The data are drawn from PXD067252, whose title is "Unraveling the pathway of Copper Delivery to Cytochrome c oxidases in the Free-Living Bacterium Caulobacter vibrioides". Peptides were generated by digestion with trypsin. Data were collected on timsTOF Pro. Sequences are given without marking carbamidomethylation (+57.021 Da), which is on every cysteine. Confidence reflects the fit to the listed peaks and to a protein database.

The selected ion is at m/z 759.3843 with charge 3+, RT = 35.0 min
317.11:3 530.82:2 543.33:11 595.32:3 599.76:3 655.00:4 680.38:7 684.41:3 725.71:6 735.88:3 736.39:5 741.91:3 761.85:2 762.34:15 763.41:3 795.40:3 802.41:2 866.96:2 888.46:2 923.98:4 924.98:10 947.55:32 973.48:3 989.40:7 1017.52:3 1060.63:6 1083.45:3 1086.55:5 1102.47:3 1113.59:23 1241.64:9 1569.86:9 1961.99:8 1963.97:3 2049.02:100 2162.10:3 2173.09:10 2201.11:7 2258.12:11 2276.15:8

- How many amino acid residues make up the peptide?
  It contains 21 residues.

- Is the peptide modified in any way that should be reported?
  None to report.

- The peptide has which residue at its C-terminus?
  Residue: arginine (R).

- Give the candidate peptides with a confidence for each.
  #1 NISDNYSDGLHIPVAHPGLTR 0.99

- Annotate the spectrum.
  y10++ at 530.82, y5 at 543.33, b11-H2O++ at 599.76, y6 at 680.38, y13++ at 684.41, y14++ at 741.91, y16++ at 866.96, y17++ at 923.98, y9 at 947.55, y10 at 1060.63, y15 at 1569.86, y18 at 1961.99, y19 at 2049.02, y20 at 2162.10, prec at 2276.15

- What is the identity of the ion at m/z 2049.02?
  m/z 2049.02 = y19; the last 19 residues (SDNYSDGLHIPVAHPGLTR), charge 1+.

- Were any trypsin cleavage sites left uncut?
  Missed cleavages: none.

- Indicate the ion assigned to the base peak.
  m/z 2049.02, ion y19, the last 19 residues (SDNYSDGLHIPVAHPGLTR), charge 1+.